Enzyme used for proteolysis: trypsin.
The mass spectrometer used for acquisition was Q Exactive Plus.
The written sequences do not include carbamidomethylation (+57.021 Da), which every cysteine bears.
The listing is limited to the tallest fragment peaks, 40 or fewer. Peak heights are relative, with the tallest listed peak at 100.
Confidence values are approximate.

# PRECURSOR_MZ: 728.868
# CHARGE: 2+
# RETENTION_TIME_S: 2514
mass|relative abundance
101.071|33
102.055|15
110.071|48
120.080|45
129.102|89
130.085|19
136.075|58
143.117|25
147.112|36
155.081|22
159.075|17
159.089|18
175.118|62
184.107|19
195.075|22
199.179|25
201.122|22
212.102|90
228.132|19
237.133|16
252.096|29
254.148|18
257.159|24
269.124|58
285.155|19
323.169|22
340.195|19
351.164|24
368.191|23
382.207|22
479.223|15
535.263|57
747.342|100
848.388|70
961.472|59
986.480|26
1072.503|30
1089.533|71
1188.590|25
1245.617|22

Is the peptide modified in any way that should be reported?
Modifications to report: none.

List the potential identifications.
NPGVQLTPDLCSR
Certainty: probable

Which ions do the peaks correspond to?
immonium Q = 101.071; int(PG) = 155.081; y1 = 175.118; a2 = 184.107; b2-NH3 = 195.075; b2 = 212.102; int(VQ) = 228.132; b3-NH3 = 252.096; int(PGV) = 254.148; b3 = 269.124; int(GVQ) = 285.155; a4 = 340.195; b4-NH3 = 351.164; b4 = 368.191; int(PGVQ) = 382.207; b5-NH3 = 479.223; y4 = 535.263; y6 = 747.342; y7 = 848.388; y8 = 961.472; y9-NH3 = 1072.503; y9 = 1089.533; y10 = 1188.590; y11 = 1245.617

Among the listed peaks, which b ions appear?
b2, b3 and b4.

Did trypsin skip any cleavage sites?
Count: 0.